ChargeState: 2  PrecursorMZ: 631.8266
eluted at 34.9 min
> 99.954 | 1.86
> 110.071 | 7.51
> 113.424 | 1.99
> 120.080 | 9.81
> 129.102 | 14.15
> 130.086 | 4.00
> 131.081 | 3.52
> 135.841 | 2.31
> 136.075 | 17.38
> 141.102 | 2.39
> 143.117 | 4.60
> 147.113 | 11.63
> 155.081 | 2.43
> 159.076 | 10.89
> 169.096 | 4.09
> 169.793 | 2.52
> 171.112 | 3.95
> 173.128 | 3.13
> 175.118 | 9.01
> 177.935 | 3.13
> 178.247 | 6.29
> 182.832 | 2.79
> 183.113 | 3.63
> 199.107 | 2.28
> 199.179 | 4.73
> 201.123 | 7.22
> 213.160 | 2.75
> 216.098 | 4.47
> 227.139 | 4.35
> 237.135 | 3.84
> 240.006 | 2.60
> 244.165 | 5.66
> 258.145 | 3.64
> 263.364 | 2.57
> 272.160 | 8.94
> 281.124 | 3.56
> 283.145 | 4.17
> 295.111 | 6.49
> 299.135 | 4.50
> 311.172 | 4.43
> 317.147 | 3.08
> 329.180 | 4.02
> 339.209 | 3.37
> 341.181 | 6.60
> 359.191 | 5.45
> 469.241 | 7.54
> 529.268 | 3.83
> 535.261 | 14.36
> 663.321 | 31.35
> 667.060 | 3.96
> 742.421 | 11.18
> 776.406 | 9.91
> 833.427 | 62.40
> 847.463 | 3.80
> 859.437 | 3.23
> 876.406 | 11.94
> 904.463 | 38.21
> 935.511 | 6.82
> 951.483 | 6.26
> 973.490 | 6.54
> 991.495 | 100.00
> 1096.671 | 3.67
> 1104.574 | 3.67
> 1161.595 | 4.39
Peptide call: TGLSAGIQSSWR, tentative / TGISAGIQSSWR, tentative
Peak assignments, assuming the first:
- 131.081: a2
- 143.117: int. GL-CO
- 159.076: b2
- 171.112: int. GL
- 173.128: int. LS-CO
- 175.118: y1
- 183.113: int. LS-H2O
- 201.123: int. LS
- 216.098: int. QS
- 244.165: a3
- 258.145: int. GLS
- 272.160: b3
- 311.172: int. IQS-H2O
- 329.180: int. IQS
- 341.181: b4-H2O
- 359.191: b4
- 469.241: b6-H2O
- 535.261: y4
- 663.321: y5
- 776.406: y6
- 833.427: y7
- 904.463: y8
- 973.490: y9-H2O
- 991.495: y9
- 1104.574: y10
- 1161.595: y11

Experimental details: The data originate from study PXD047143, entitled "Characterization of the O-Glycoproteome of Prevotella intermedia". Source organism: Prevotella intermedia ATCC 25611 = DSM 20706. Sample details: strain: ATCC 25611. The digest was prepared with trypsin. Tandem mass spectra were obtained on Orbitrap Fusion Lumos.